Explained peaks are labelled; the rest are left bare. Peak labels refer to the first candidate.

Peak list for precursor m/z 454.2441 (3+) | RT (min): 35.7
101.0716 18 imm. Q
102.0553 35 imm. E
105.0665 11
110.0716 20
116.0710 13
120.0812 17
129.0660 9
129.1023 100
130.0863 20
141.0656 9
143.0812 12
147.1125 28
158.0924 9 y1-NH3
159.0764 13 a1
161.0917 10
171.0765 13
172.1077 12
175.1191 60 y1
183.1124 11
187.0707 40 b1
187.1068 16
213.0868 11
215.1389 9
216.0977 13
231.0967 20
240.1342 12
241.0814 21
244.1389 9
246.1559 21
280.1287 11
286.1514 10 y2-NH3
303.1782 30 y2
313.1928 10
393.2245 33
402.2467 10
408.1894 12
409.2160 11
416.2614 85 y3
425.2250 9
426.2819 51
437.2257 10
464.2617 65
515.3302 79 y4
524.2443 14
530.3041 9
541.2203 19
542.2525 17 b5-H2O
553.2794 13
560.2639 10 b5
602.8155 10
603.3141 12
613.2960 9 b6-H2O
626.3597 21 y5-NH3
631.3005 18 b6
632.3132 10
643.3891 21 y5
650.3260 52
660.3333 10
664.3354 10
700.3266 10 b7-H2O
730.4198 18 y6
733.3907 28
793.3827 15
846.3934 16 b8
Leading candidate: [Carbamidomethyl]-EKGSTASQVLQR
Estimated confidence: 0.35
Alternative assignments: EK[Carbamidomethyl]GSTASQVLQR [0.20]; E[Carbamidomethyl]KGSTASQVLQR [0.15]; something else [0.30]
Localization is not certain.
Precursor neutral mass: 1359.710 Da

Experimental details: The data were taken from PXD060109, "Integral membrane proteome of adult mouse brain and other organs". In terms of species, the sample is from Mus musculus. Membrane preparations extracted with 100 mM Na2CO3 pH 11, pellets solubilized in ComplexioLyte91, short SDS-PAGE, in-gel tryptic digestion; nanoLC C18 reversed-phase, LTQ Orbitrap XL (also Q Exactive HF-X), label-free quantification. Conditions of this sample: genotype: wild type; material: forebrain; extract: integral membrane fraction (carbonate-extracted); time: adult. Protein digestion was performed with trypsin.